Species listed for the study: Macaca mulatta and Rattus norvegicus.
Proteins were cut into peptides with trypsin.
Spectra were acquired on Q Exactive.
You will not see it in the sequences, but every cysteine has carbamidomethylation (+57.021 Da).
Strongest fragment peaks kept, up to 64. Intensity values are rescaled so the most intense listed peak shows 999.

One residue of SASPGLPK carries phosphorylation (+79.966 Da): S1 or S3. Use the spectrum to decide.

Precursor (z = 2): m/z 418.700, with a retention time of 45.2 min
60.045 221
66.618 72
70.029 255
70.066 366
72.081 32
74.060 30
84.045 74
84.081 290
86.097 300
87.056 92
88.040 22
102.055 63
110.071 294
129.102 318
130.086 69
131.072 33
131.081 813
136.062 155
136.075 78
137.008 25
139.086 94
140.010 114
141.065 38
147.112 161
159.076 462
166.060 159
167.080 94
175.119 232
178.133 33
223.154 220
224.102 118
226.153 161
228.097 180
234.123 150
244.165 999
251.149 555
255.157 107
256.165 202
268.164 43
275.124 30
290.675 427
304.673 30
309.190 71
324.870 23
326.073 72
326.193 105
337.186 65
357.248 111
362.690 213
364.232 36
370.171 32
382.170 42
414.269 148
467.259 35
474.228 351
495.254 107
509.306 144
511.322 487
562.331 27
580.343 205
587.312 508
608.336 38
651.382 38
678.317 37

b2 at 159.076 and y6 at 678.317 can be explained by S3 but not by S1. The position is S3, as in SAS(ph)PGLPK.

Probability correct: 0.99
Matched peaks: 147.11 (y1), 244.17 (y2), 357.25 (y3), 414.27 (y4), 511.32 (y5), 256.17 (y5(2+)), 678.32 (y6), 159.08 (b2), 326.07 (b3), 129.10 (y1-H2O), 130.09 (y1-NH3), 226.15 (y2-H2O), 580.34 (y6-H3PO4), 290.68 (y6-H3PO4(2+)), 651.38 (y7-H3PO4), 326.19 (y7-H3PO4(2+)), 141.07 (b2-H2O), 228.10 (b3-H3PO4), 382.17 (b5-H3PO4), 495.25 (b6-H3PO4), 60.05 (a1), 131.08 (a2), 268.16 (PGL internal), 70.07 (Imm-P), 84.08 (Imm-K-NH3), 86.10 (Imm-L/I)